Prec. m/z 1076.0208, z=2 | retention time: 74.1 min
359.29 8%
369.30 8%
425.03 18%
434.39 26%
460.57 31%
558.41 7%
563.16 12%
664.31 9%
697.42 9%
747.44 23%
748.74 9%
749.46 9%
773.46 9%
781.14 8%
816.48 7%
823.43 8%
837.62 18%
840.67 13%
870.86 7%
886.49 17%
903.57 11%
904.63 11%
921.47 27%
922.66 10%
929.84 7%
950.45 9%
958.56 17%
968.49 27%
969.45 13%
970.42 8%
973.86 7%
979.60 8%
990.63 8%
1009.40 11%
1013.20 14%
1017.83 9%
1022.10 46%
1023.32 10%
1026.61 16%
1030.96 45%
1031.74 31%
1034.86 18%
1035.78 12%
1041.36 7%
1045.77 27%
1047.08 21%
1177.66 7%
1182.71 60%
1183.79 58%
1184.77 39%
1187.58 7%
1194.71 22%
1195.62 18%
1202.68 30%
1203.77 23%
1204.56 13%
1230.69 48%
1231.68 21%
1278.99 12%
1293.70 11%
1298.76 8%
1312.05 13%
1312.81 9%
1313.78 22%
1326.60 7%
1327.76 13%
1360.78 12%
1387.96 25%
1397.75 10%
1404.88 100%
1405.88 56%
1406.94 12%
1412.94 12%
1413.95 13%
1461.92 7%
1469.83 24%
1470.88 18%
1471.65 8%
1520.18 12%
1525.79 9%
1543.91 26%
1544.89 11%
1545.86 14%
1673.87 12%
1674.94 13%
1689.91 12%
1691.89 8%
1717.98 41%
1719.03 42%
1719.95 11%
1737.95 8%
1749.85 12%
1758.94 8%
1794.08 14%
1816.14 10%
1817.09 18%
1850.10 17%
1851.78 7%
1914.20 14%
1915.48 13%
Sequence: [Formyl]-YGQTIRPIC[Carbamidomethyl]LPC[Carbamidomethyl]TEGTTR
Confidence: 80%
Other candidates: none found
Observed mass: 2150.027 Da
Fragment annotation: 434.39 = y4 | 664.31 = y6 | 921.47 = y8 | 1034.86 = y9 | 1194.71 = y10 | 1404.88 = y12 | 781.14 = y13^2+ | 1673.87 = y14 | 837.62 = y14^2+ | 747.44 = b6 | 1230.69 = b10 | 1327.76 = b11 | 1717.98 = b14 | 903.57 = y8-H2O | 1177.66 = y10-NH3 | 1543.91 = y13-NH3 | 1469.83 = b12-H2O | 816.48 = a7 | 922.66 = y8 13C | 1035.78 = y9 13C | 1195.62 = y10 13C | 1231.68 = b10 13C | 1405.88 = y12 13C | 1470.88 = b12-H2O 13C | 1544.89 = y13-NH3 13C | 1674.94 = y14 13C | 1719.03 = b14 13C

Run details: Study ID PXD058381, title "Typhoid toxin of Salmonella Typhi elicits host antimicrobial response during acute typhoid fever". The sample material stems from Homo sapiens. Protease used: trypsin. How were the spectra acquired? On LTQ Orbitrap Elite, using CID. Fragment masses are of low resolution, good to about 0.5 m/z.